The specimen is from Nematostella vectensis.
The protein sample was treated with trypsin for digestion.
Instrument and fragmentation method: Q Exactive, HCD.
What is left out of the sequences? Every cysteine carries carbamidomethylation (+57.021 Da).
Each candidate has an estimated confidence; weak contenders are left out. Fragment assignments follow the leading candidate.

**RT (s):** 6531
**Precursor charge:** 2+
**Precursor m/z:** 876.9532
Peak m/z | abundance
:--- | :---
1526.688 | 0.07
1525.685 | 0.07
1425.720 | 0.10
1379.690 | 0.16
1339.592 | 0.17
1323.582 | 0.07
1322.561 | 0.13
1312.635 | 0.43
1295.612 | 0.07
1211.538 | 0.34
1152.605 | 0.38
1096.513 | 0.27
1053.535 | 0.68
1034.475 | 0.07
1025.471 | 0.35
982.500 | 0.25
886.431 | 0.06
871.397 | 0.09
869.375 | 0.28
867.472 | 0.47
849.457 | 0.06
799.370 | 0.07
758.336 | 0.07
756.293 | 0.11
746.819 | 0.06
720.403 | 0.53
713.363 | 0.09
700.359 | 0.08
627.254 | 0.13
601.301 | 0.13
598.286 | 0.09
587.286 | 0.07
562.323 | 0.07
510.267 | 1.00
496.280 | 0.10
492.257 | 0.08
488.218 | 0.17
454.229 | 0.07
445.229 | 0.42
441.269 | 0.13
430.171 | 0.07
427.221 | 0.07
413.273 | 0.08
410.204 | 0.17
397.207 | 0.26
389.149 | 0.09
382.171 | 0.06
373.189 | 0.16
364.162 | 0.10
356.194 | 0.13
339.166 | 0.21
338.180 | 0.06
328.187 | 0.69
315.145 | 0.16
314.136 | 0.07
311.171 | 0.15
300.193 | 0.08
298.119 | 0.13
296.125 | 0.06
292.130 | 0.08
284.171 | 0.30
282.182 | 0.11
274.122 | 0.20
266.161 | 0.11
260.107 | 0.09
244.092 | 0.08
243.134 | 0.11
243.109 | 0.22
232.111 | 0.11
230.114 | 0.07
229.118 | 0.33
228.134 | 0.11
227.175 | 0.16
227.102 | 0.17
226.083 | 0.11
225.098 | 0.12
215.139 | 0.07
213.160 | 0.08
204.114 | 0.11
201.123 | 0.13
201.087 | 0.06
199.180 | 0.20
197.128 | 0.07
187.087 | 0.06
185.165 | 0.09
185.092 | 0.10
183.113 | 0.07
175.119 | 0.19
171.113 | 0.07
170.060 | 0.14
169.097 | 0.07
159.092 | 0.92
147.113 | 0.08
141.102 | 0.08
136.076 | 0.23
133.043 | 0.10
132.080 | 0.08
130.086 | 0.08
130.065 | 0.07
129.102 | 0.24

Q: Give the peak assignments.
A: 147.113 is y1 | 284.171 is y2 | 510.267 is y4 | 720.403 is y6 | 867.472 is y7 | 982.500 is y8 | 1053.535 is y9 | 1152.605 is y10 | 1312.635 is y11 | 1425.720 is y12 | 713.363 is y12^2 | 229.118 is b2 | 328.187 is b3 | 441.269 is b4 | 601.301 is b5 | 886.431 is b8 | 129.102 is y1-H2O | 130.086 is y1-NH3 | 266.161 is y2-H2O | 492.257 is y4-H2O | 849.457 is y7-H2O | 1295.612 is y11-NH3 | 201.123 is a2 | 300.193 is a3 | 413.273 is a4 | 364.162 is int PEH | 373.189 is int VLC | 488.218 is int DVLC | 133.043 is imm(C(cam))

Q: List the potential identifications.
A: LDVLCVADFPLPEHK
P(correct): 0.99

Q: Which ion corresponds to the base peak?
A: m/z 510.267 is due to y4, that is, the last 4 residues (PEHK), charge 1+.

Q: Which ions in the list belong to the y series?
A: y1, y2, y4, y6, y7, y8, y9, y10, y11 and y12.